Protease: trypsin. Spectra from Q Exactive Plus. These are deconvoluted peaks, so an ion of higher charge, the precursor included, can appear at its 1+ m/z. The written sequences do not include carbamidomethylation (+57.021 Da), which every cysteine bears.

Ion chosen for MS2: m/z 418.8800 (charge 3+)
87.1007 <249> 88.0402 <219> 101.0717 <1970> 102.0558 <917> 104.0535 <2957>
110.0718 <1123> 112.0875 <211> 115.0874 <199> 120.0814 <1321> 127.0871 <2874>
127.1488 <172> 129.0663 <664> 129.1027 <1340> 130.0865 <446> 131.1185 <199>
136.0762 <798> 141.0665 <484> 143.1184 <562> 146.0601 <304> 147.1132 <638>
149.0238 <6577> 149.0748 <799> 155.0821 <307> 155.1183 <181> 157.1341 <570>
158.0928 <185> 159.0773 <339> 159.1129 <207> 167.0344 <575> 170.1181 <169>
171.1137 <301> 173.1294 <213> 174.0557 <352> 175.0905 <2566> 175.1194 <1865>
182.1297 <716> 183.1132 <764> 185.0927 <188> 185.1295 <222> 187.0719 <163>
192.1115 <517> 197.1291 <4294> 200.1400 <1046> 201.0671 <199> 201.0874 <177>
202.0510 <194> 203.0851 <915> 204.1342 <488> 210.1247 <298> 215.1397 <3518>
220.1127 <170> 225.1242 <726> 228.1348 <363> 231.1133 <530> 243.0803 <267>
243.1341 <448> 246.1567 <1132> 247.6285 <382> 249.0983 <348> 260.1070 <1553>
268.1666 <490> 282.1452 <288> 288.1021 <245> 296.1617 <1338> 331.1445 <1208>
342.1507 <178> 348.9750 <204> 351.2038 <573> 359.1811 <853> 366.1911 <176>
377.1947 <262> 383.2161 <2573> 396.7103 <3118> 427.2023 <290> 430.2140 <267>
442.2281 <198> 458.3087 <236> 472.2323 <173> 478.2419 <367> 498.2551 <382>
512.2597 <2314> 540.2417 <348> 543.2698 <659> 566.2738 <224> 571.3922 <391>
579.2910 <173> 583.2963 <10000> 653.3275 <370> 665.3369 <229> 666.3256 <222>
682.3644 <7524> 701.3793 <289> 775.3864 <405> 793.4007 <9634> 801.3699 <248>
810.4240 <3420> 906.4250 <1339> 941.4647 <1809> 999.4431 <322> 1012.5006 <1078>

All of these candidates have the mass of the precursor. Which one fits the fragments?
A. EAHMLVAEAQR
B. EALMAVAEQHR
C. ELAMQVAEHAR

Choice C (ELAMQVAEHAR). How many b and y ions match? 2 for A, 4 for B and 11 for C.

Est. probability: 0.99
Peak identities:
583.2963  y(5)
793.4007  y(7)-NH3
682.3644  y(6)
215.1397  a(2)
810.4240  y(7)
396.7103  y(7)-H2O²⁺
104.0535  Imm-M
383.2161  y(3)
175.0905  internal AM-CO
512.2597  y(4)
101.0717  Imm-Q
175.1194  y(1)
941.4647  y(8)
260.1070  internal MQ
296.1617  b(3)-H2O
331.1445  internal AMQ
246.1567  y(2)
110.0718  Imm-H
1012.5006  y(9)
200.1400  internal QV-CO
102.0558  a(1)
203.0851  internal AM
225.1242  b(2)-H2O
157.1341  internal LA-CO
143.1184  internal VA-CO
192.1115  y(3)²⁺
243.1341  b(2)
247.6285  y(4)-H2O²⁺
228.1348  internal QV
171.1137  internal VA
427.2023  b(4)-H2O
430.2140  internal AMQV
665.3369  y(6)-NH3
566.2738  y(5)-NH3
185.1295  internal LA
112.0875  Imm-R-NH3
158.0928  y(1)-NH3
201.0874  internal AE
366.1911  y(3)-NH3